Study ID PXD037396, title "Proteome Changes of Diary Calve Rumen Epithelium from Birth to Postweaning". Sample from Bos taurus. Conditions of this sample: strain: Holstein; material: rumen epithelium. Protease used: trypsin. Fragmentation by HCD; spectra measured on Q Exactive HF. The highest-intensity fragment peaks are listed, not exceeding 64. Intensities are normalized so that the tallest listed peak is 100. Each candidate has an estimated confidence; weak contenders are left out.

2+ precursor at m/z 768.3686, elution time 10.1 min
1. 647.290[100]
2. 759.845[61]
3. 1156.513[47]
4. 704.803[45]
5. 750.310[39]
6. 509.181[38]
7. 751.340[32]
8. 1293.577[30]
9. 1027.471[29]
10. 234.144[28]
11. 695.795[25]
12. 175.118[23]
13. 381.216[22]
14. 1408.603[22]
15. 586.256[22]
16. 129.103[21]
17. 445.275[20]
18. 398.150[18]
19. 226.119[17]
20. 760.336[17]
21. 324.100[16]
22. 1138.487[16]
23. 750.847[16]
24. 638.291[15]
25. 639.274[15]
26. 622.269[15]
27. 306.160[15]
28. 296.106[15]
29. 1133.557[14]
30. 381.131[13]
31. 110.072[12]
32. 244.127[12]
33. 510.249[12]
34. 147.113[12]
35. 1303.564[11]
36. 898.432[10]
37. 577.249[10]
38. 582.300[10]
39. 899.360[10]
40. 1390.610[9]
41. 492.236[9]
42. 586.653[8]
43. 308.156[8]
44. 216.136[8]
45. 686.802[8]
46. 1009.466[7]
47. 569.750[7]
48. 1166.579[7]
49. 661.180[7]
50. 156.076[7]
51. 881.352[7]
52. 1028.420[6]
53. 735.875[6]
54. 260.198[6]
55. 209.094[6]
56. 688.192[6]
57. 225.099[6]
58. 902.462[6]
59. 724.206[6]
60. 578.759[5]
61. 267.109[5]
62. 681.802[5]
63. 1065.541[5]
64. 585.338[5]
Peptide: KNHEEEMKEFSK
Match probability: 90%
Competing matches: none
Formula: C65H102N18O23S
Calculated mass: 1534.7086 Da
Intensity explained: 52%
Cleavages seen: 8 of 11
Source protein: IF rod domain-containing protein (KRT13, A0A3Q1LJB2)
Protein's organism: Bos taurus
Residues the ladder does not order: K1-N2, E6-K8
Fragment annotation: 147.113: y1, 234.144: y2, 381.216: y3, 510.249: y4, 898.432: y7, 1027.471: y8, 1156.513: y9, 578.759: y9 2+, 1293.577: y10, 647.290: y10 2+, 638.291: b5, 129.103: y1-H2O, 216.136: y2-H2O, 492.236: y4-H2O, 1009.466: y8-H2O, 1390.610: y11-NH3, 695.795: y11-NH3 2+, 226.119: b2-NH3, 750.310: b6-NH3, 881.352: b7-NH3, 1138.487: b9-NH3, 569.750: b9-NH3 2+, 686.802: b11-NH3 2+, 759.845: p-NH3 2+, 267.109: int(HE), 110.072: immonium H